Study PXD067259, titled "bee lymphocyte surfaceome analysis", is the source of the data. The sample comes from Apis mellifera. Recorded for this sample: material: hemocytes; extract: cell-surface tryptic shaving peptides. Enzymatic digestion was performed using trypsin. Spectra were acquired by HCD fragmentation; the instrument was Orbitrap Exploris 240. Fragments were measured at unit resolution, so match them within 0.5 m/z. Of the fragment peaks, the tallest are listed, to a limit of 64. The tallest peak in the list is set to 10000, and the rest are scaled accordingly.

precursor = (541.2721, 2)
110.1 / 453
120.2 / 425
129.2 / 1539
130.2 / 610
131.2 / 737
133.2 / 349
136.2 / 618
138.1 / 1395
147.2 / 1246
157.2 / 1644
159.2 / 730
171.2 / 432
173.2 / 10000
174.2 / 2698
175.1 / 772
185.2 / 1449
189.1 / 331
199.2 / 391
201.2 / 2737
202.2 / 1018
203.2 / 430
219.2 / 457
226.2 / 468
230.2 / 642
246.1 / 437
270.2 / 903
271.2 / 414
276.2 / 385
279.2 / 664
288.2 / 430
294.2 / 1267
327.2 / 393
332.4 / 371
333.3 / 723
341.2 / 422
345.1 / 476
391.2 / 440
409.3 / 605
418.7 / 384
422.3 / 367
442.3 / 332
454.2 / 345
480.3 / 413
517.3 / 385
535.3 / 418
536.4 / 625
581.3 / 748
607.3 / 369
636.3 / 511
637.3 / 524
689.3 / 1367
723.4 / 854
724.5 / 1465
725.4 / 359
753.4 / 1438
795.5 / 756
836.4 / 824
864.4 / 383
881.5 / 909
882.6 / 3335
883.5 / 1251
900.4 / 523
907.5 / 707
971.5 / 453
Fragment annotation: y1 147.2; y2 246.1; y3 333.3; y5 535.3; y6 636.3; y7 723.4; y9 881.5; b2 201.2; b3 288.2; b9 836.4; y1-18 129.2; y5-18 517.3; y9-17 864.4; b3-18 270.2; b4-18 341.2; a2 173.2; a10 907.5
Shortlist:
- SLSASTSDSVK [very high]
Calculated mass: 1080.5299 Da
Precursor error: -0.2 ppm
Explained intensity: 39%
Bonds covered: 8 of 10
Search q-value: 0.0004
Protein match: PC4 and SFRS1-interacting protein (552332, A0A7M7RBI0)
Protein positions: 165-175
Observed mass: 1080.530 Da